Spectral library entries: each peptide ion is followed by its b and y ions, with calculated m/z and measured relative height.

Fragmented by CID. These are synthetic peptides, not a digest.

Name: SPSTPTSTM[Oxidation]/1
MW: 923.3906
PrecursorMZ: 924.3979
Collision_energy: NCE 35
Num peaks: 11
354.133 40 y3
373.172 14 b4
455.181 18 y4
470.225 28 b5
552.233 999 y5
571.272 86 b6
653.281 169 y6
658.304 47 b7
740.313 65 y7
759.352 111 b8
837.366 33 y8

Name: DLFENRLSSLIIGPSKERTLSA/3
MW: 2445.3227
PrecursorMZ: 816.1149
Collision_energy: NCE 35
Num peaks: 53
229.118 3 b2
274.164 6 y5^2
290.171 4 y3
376.187 20 b3
388.190 5 b6^2
391.219 9 y4
402.732 31 y7^2
446.248 22 y8^2
488.248 48 b8^2
494.775 183 y9^2
505.229 36 b4
523.285 320 y10^2
531.764 73 b9^2
547.320 101 y5
579.828 349 y11^2
588.306 134 b10^2
619.272 17 b5
636.370 113 y12^2
644.848 102 b11^2
676.362 213 y6
701.390 62 b12^2
736.428 68 y14^2
775.373 99 b6
779.944 305 y15^2
804.457 166 y7
836.486 45 y16^2
888.457 100 b7
891.489 144 y8
914.536 53 y17^2
950.512 89 b17^2
971.558 115 y18^2
975.489 110 b8
988.542 798 y9
1028.563 90 b18^2
1036.079 36 y19^2
1045.564 999 y10
1062.521 144 b9
1079.087 35 b19^2
1109.613 112 y20^2
1135.629 38 b20^2
1158.648 401 y11
1175.605 450 b10
1271.732 64 y12
1288.690 401 b11
1384.816 14 y13
1401.774 184 b12
1458.795 147 b13
1471.848 3 y14
1555.848 1 b14
1558.880 2 y15
1642.880 4 b15
1770.975 1 b16
1828.065 1 y17

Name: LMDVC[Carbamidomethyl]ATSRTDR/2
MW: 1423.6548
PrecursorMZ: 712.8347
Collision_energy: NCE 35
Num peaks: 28
245.132 12 b2
290.146 8 y2
360.159 67 b3
368.191 10 y6^2
391.194 19 y3
403.709 14 y7^2
459.227 21 b4
483.725 57 y8^2
517.742 10 b9^2
533.259 999 y9^2
547.295 24 y4
568.265 16 b10^2
590.772 113 y10^2
619.258 18 b5
625.779 16 b11^2
634.327 9 y5
656.293 52 y11^2
690.295 27 b6
735.374 6 y6
791.343 13 b7
806.411 17 y7
878.375 6 b8
966.442 9 y8
1034.476 44 b9
1065.511 2 y9
1135.523 21 b10
1180.537 4 y10
1250.550 506 b11

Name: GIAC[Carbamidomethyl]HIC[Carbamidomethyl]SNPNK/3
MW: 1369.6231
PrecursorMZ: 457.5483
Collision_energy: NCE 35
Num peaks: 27
131.081 1 y2^2
147.113 2 y1
171.113 81 b2
242.150 12 b3
261.156 2 y2
270.123 2 b5^2
326.665 9 b6^2
358.208 18 y3
360.161 6 y6^2
402.181 13 b4
406.681 19 b7^2
450.197 14 b8^2
472.251 12 y4
485.232 30 y8^2
507.218 8 b9^2
539.240 13 b5
555.745 160 b10^2
559.283 13 y5
565.247 108 y9^2
600.766 999 y10^2
612.766 10 b11^2
652.324 3 b6
657.308 5 y11^2
719.314 8 y6
812.354 1 b7
832.398 1 y7
969.457 2 y8

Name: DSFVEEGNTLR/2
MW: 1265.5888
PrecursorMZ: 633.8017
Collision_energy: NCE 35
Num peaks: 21
203.066 10 b2
288.203 322 y2
345.182 30 y6^2
350.135 290 b3
389.251 320 y3
449.203 587 b4
459.238 134 y8^2
503.294 365 y4
532.772 614 y9^2
560.315 687 y5
576.288 159 y10^2
578.246 534 b5
689.358 476 y6
707.288 366 b6
764.310 136 b7
818.400 999 y7
878.353 185 b8
917.469 406 y8
979.400 88 b9
1064.537 52 y9
1092.484 244 b10

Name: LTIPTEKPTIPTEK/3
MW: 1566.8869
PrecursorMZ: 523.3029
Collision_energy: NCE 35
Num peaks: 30
215.139 92 b2
237.632 6 y4^2
294.174 2 y5^2
328.223 20 b3
377.203 1 y3
392.234 1 b7^2
393.224 30 y7^2
425.276 2 b4
440.761 6 b8^2
457.271 8 y8^2
474.256 31 y4
521.793 1 y9^2
547.826 4 b10^2
572.316 26 y10^2
587.340 3 y5
596.353 1 b11^2
620.843 999 y11^2
646.877 2 b12^2
655.366 7 b6
677.385 796 y12^2
688.388 5 y6
711.398 2 b13^2
727.909 156 y13^2
783.461 5 b7
785.440 25 y7
880.514 1 b8
913.535 2 y8
981.562 1 b9
1042.578 1 y9
1094.646 3 b10

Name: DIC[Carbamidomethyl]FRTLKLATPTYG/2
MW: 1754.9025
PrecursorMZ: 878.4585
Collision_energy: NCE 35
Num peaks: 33
340.150 42 y3
389.149 50 b3
437.203 951 y4
453.729 10 b7^2
482.279 6 y9^2
536.217 12 b4
538.251 356 y5
574.318 28 b9^2
609.288 38 y6
609.837 38 b10^2
660.361 62 b11^2
684.388 173 y12^2
692.318 164 b5
708.887 53 b12^2
722.372 123 y7
759.411 118 b13^2
764.403 189 y13^2
793.366 107 b6
820.945 893 y14^2
840.943 427 b14^2
850.467 288 y8
906.450 534 b7
963.551 33 y9
1034.545 675 b8
1064.599 54 y10
1147.629 513 b9
1218.666 874 b10
1220.700 63 y11
1319.714 999 b11
1367.768 34 y12
1416.767 4 b12
1517.814 3 b13
1527.799 22 y13

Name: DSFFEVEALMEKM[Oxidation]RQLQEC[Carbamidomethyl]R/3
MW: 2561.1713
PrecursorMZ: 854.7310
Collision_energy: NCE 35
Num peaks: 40
335.150 97 y2
350.135 55 b3
353.171 1 y5^2
417.200 6 y6^2
464.192 7 y3
495.251 25 y7^2
497.203 47 b4
568.769 52 y8^2
592.251 46 y4
626.246 72 b5
632.816 137 y9^2
697.337 99 y10^2
705.335 31 y5
713.832 4 b12^2
725.314 41 b6
762.858 132 y11^2
819.400 273 y12^2
833.393 558 y6
865.400 6 b14^2
919.440 796 y14^2
925.394 38 b8
968.974 882 y15^2
985.971 19 b16^2
989.495 8 y7
1033.495 962 y16^2
1038.478 47 b9
1050.000 6 b17^2
1107.029 999 y17^2
1114.522 135 b18^2
1136.530 1 y8
1169.518 18 b10
1180.563 174 y18^2
1194.537 9 b19^2
1224.079 2 y19^2
1264.625 2 y9
1298.561 13 b11
1393.667 1 y10
1426.656 1 b12
1573.691 2 b13
1637.792 1 y12

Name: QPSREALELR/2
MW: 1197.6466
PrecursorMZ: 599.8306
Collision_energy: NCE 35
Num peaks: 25
175.119 50 y1
226.119 22 b2
288.203 999 y2
301.187 2 y5^2
313.151 4 b3
335.169 1 b6^2
391.711 7 b7^2
417.246 53 y3
443.759 10 y7^2
456.233 10 b8^2
469.252 8 b4
487.275 139 y8^2
512.775 25 b9^2
530.330 30 y4
535.801 53 y9^2
598.294 1 b5
601.367 2 y5
669.331 20 b6
730.409 70 y6
782.416 22 b7
886.510 1 y7
911.458 688 b8
973.543 11 y8
1024.542 111 b9
1070.595 7 y9

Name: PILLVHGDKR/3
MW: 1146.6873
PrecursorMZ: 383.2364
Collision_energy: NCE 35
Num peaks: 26
152.111 2 y2^2
175.119 71 y1
209.624 2 y3^2
211.144 162 b2
238.135 12 y4^2
303.214 465 y2
306.664 90 y5^2
324.228 35 b3
337.223 95 b6^2
356.198 93 y6^2
365.734 13 b7^2
412.741 130 y7^2
418.241 9 y3
423.248 467 b8^2
437.312 35 b4
469.283 999 y8^2
475.262 114 y4
487.295 61 b9^2
525.825 449 y9^2
536.381 48 b5
612.321 47 y5
673.440 2 b6
711.390 18 y6
730.461 1 b7
824.474 2 y7
845.488 7 b8

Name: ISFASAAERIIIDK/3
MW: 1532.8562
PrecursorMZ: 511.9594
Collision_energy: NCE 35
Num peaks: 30
147.113 1 y1
188.116 1 y3^2
201.123 75 b2
244.658 1 y4^2
262.140 4 y2
348.192 4 b3
375.224 5 y3
379.250 3 y6^2
419.229 11 b4
443.771 6 y7^2
467.243 5 b9^2
479.290 9 y8^2
488.308 7 y4
506.261 63 b5
523.785 3 b10^2
558.325 98 y10^2
577.298 3 b6
580.327 3 b11^2
593.843 157 y11^2
601.392 3 y5
636.869 2 b12^2
648.335 2 b7
667.377 999 y12^2
694.383 2 b13^2
710.893 441 y13^2
757.493 1 y6
777.378 1 b8
933.479 1 b9
1046.563 3 b10
1159.647 1 b11

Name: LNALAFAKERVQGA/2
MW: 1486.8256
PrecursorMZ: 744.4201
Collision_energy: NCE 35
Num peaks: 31
228.134 87 b2
275.135 23 y3
299.171 358 b3
374.203 23 y4
394.225 30 y7^2
412.255 212 b4
415.250 14 b8^2
483.293 191 b5
503.277 69 y9^2
530.305 258 y5
538.796 205 y10^2
557.822 121 b10^2
595.338 161 y11^2
607.356 147 b11^2
630.857 322 y12^2
659.347 542 y6
671.385 503 b12^2
687.878 250 y13^2
699.896 641 b13^2
701.398 95 b7
787.442 538 y7
829.493 35 b8
858.479 693 y8
958.536 149 b9
1005.548 999 y9
1076.585 783 y10
1114.637 119 b10
1189.669 110 y11
1213.705 200 b11
1260.706 52 y12
1341.764 43 b12

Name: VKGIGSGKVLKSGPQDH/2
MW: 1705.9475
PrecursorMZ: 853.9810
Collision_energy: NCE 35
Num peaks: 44
271.104 10 y2
285.192 3 b3
364.227 1 b8^2
398.276 22 b4
399.162 4 y3
441.227 1 y8^2
455.298 7 b5
470.303 1 b10^2
496.215 30 y4
534.350 1 b11^2
542.330 22 b6
553.237 60 y5
554.809 2 y10^2
577.866 4 b12^2
583.320 5 y11^2
599.351 23 b7
606.377 2 b13^2
626.836 6 y12^2
640.269 135 y6
655.347 25 y13^2
711.889 17 y14^2
718.933 40 b15^2
727.446 118 b8
740.399 228 y15^2
768.363 140 y7
776.446 999 b16^2
804.447 47 y16^2
826.515 76 b9
881.448 93 y8
939.599 126 b10
980.516 88 y9
1067.693 126 b11
1108.611 27 y10
1154.726 75 b12
1165.632 44 y11
1211.747 39 b13
1252.664 30 y12
1308.800 7 b14
1309.686 82 y13
1422.770 8 y14
1436.858 26 b15
1479.791 21 y15
1551.885 89 b16
1607.886 1 y16

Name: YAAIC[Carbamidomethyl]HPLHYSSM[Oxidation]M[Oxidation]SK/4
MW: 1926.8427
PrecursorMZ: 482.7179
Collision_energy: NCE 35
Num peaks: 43
147.113 7 y1
234.145 2 y2
235.108 90 b2
306.145 11 b3
308.127 3 y5^2
351.643 3 y6^2
355.176 3 b9^3
358.663 17 b6^2
372.500 2 y9^3
381.180 8 y3
404.851 10 y10^3
407.189 1 b7^2
409.531 14 b10^3
419.229 4 b4
433.175 37 y7^2
438.541 15 b11^3
463.731 28 b8^2
467.552 21 b12^3
501.705 8 y8^2
503.881 48 y12^3
516.564 3 b13^3
528.216 4 y4
532.261 29 b9^2
541.576 76 y13^3
565.576 999 b14^3
579.260 2 b5
588.934 103 y15^3
594.586 6 b15^3
606.773 42 y10^2
613.792 6 b10^2
615.248 14 y5
657.308 1 b11^2
675.302 15 y11^2
700.824 1 b12^2
702.280 14 y6
716.318 4 b6
755.318 38 y12^2
811.860 5 y13^2
847.860 1 b14^2
865.343 6 y7
926.455 1 b8
1115.486 1 y9
1212.539 1 y10